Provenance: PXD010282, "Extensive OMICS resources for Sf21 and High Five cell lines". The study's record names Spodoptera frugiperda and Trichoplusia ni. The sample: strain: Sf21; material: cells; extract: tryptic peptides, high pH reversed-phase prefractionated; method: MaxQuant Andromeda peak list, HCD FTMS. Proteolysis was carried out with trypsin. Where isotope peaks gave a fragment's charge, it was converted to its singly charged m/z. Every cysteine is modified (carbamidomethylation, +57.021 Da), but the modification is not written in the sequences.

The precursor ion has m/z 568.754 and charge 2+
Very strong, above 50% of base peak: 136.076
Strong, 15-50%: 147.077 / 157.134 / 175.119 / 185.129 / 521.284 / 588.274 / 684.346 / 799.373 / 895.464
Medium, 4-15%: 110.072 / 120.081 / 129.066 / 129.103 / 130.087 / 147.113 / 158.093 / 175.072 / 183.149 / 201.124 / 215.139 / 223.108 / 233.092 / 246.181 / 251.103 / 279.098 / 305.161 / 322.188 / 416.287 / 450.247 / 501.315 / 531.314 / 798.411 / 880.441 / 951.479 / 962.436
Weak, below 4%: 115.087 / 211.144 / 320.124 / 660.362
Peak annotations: 175.12 (y1); 322.19 (y2); 450.25 (y3); 521.28 (y4); 684.35 (y5); 799.37 (y6); 962.44 (y7); 175.07 (b2); 158.09 (y1-NH3); 305.16 (y2-NH3); 320.12 (b3-H2O); 147.08 (a2); 223.11 (SY-CO internal); 233.09 (SY-H2O internal); 251.10 (SY internal); 279.10 (YD internal); 120.08 (immonium F); 136.08 (immonium Y)
First choice: SSYDYAQFR (prob. 99%)
Modifications: none
Formula: C51H69N13O17
Intensity explained: 63%
Bond coverage: 7 of 8
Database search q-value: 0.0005
Measured neutral mass: 1135.493 Da
Order not shown by the fragments: none